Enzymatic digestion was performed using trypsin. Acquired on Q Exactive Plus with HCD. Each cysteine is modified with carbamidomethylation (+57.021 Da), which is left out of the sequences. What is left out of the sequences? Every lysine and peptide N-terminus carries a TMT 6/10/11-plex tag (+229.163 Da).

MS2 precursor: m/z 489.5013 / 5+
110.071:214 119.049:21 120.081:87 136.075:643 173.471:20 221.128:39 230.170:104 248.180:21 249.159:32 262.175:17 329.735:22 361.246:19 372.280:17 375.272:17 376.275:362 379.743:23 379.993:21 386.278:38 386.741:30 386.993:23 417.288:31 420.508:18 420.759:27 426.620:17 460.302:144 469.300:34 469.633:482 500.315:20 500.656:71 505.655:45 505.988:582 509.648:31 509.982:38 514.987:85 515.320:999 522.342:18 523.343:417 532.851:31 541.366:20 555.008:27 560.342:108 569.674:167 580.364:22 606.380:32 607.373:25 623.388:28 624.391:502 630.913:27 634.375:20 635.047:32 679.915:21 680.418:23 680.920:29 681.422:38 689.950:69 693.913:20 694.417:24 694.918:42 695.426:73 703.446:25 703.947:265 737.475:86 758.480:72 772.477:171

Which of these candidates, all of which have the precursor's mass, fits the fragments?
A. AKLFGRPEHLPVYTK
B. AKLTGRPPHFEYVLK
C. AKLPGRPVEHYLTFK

AKLPGRPVEHYLTFK, choice C.

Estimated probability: 0.99
Fragment assignments: 515.320 b10+++ | 136.075 immonium Y | 624.391 y3+ | 469.633 b9+++ | 523.343 y2+ | 376.275 y1+ | 703.947 b9++ | 110.071 immonium H | 772.477 b10++ | 569.674 b11+++ | 230.170 intact tag | 120.081 immonium F | 737.475 y4+ | 386.278 b3++ | 606.380 y3-H2O+ | 532.851 b6-NH3++ | 630.913 b8-NH3++ | 607.373 b12+++ | 329.735 b2++ | 541.366 b6++ | 361.246 b6+++ | 426.620 b8+++ | 262.175 y2++